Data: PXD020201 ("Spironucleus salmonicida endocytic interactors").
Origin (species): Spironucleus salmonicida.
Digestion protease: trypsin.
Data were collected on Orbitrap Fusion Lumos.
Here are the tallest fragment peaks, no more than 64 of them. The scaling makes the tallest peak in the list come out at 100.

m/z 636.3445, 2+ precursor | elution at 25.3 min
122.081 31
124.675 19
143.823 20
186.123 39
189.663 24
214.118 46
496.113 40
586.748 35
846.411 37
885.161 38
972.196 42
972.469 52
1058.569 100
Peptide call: NVIVDDEGIIGK
Confidence in the match: 60%
Measured neutral mass: 1270.674 Da
Marked peaks:
* 186.123 = a2
* 214.118 = b2
* 846.411 = y8
* 1058.569 = y10